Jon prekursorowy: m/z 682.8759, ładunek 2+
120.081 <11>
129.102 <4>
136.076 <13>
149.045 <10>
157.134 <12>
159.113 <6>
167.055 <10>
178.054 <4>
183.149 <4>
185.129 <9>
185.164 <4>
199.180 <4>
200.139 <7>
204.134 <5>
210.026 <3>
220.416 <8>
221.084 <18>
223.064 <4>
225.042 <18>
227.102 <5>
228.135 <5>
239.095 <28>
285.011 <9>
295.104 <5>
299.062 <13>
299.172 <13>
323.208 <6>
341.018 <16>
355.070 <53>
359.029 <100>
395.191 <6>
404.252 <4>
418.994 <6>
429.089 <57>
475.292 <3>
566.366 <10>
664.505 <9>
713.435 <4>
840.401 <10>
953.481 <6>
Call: ALNLLDSYASLGK
Probability correct: 90%
Chemical formula: C61H101N15O20
Calculated mass: 1363.7347 Da
Backbone bonds with an ion: 7 of 12
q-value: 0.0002
Observed mass: 1363.737 Da
Marked peaks: 129.102 [y1-H2O], 136.076 [immonium Y], 157.134 [a2], 185.129 [b2], 204.134 [y2], 299.172 [b3], 404.252 [y4], 475.292 [y5], 840.401 [y8], 953.481 [y9]

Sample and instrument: The sample was digested using trypsin. The instrument in this experiment was Orbitrap Fusion. These are deconvoluted peaks, so an ion of higher charge, the precursor included, can appear at its 1+ m/z.